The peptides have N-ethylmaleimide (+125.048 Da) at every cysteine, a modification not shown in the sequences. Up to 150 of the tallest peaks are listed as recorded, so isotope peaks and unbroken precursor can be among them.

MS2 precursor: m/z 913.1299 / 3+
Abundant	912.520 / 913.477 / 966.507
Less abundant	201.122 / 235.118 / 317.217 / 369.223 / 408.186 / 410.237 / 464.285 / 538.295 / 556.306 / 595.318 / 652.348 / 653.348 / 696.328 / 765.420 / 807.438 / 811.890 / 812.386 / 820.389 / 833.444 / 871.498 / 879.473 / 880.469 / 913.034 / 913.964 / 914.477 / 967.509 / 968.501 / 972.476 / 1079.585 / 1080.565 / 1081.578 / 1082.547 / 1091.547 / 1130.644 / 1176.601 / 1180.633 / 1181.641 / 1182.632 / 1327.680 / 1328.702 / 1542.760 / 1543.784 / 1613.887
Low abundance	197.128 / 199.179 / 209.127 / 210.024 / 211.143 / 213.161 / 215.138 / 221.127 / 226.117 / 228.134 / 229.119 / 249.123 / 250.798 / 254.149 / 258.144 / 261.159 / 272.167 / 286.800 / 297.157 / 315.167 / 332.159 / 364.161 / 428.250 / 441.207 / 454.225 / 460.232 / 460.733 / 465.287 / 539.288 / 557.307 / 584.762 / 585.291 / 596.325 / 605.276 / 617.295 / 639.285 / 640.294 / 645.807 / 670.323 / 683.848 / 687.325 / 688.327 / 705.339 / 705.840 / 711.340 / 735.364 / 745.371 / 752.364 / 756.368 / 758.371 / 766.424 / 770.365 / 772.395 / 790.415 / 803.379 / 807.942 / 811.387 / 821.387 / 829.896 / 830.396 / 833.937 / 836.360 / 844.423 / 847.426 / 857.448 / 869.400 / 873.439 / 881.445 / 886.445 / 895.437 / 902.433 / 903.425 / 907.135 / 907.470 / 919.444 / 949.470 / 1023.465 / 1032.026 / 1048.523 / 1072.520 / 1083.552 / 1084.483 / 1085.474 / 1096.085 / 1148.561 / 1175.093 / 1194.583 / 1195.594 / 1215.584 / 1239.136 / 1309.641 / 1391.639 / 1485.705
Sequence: unknown
Observed mass: 2736.368 Da

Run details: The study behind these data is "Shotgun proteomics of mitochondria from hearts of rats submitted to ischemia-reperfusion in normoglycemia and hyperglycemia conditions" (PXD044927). Species sampled: Rattus norvegicus. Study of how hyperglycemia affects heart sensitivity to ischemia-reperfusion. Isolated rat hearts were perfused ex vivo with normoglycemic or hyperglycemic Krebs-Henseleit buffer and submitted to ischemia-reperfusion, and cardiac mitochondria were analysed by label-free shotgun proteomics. Experimental condition: material: cardiac mitochondria; treatment: ex vivo ischemia-reperfusion; medium: hyperglycemic Krebs-Henseleit buffer. Proteolysis was carried out with trypsin. Instrument | Q Exactive HF.